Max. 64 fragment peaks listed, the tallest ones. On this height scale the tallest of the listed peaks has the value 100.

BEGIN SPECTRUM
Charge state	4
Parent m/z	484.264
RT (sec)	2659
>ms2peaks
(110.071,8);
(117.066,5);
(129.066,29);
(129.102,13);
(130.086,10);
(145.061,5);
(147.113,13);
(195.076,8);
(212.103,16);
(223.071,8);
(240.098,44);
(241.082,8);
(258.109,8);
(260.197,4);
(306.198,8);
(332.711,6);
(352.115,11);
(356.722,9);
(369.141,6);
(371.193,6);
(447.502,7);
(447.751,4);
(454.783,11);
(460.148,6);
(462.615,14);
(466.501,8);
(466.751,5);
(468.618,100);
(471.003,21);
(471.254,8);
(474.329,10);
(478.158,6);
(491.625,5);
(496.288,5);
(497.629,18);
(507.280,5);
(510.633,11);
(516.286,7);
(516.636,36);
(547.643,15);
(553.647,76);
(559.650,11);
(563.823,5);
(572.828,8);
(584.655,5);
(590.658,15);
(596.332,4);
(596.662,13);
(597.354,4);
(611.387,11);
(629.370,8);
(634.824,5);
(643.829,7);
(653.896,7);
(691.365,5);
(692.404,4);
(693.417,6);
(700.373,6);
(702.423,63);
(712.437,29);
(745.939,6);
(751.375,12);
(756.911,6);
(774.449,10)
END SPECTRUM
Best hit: EQEGSPIREPVTHTLLK
Conf.: almost certain, 99%
Modifications: none; Intensity explained: 55%; Bonds covered: 12 of 16; Neutral mass: 1933.027 Da; Residues the ladder does not order: E1-Q2, R8-E9, P10-V11, T14-L15
Explained peaks: y1 = 147.11, y2 = 260.20, y4 = 474.33, y5 = 611.39, y5(2+) = 306.20, y6 = 712.44, y6(2+) = 356.72, y8(2+) = 454.78, y10(2+) = 597.35, y11(2+) = 653.90, y12(2+) = 702.42, y12(3+) = 468.62, y13(2+) = 745.94, y13(3+) = 497.63, y14(2+) = 774.45, y14(3+) = 516.64, y15(3+) = 559.65, b2 = 258.11, y1-18 = 129.10, y1-17 = 130.09, y12-18(2+) = 693.42, b2-18 = 240.10, b2-17 = 241.08, b3-18 = 369.14, int(GS-28) = 117.07, int(GS) = 145.06, int(PIRE) = 496.29, immonium H = 110.07

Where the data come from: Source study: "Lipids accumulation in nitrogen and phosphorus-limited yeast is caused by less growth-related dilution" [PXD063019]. The study's record names Yarrowia lipolytica and Rhodotorula toruloides. The sample: strain: IFO0880; material: cells; method: label-free data-dependent acquisition, Orbitrap Fusion Lumos. Proteins were cut into peptides with trypsin. Fragmentation by HCD.